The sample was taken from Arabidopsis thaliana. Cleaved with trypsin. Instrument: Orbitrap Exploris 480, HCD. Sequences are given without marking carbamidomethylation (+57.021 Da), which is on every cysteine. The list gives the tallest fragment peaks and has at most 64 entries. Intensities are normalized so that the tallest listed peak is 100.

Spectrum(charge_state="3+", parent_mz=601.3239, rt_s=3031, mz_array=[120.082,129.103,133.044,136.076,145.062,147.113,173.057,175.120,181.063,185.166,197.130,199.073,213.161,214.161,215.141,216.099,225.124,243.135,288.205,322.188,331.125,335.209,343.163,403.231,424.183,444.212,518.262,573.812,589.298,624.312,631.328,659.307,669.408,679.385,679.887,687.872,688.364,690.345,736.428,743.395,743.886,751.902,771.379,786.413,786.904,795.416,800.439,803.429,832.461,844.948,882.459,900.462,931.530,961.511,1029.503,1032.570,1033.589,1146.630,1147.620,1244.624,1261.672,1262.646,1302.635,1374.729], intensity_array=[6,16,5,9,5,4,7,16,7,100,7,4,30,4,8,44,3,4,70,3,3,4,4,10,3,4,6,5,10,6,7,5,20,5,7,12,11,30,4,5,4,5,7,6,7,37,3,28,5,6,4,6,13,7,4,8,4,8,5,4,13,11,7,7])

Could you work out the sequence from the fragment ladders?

For precursor m/z 601.3239 and charge 3+: neutral mass 1800.950 Da.

y ladder as read from the C-terminus, with water plus a proton (19.018) as the base:
y1 175.120: +156.102 = R
y2 288.205: +113.085 = L/I
y3 403.231: +115.026 = D
y4 518.262: +115.031 = D
y5 589.298: +71.036 = A
y6 690.345: +101.047 = T
y7 803.429: +113.084 = L/I
y8 931.530: +128.101 = K
y9 1032.570: +101.040 = T
y10 1146.630: +114.060 = N
y12 1374.729: +228.099 = a gap that could be D + L/I, or E + V, or M + P, or N + N
Step from the last y ion to MH+: 427.23 = residues left unassigned

That gives (427.23 Da)(228.099 Da)NTKLTADDLR; these steps do not settle the rest. Each L may be isoleucine.

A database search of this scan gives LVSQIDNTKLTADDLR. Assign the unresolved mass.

LVSQ weighs 427.243, for the gap of 427.23.
ID weighs 228.111, for the gap of 228.099.
Whole peptide: calculated 1800.958 Da, measured 1800.950.

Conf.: very high, 99%
Labelled peaks: y1 at 175.12, a2 at 185.17, LT-H2O internal at 197.13, b2 at 213.16, LT internal at 215.14, SQ internal at 216.10, y2 at 288.21, DNT internal at 331.13, IDN internal at 343.16, y3 at 403.23, SQID internal at 444.21, y4 at 518.26, y10^2+ at 573.81, y5 at 589.30, y11^2+ at 631.33, y12^2+ at 687.87, y6 at 690.35, y13-NH3^2+ at 743.40, y13^2+ at 751.90, y7-NH3 at 786.41, y14-NH3^2+ at 786.90, y14^2+ at 795.42, y7 at 803.43, y15^2+ at 844.95, y8 at 931.53, y9 at 1032.57, y10 at 1146.63, y11-NH3 at 1244.62, y12 at 1374.73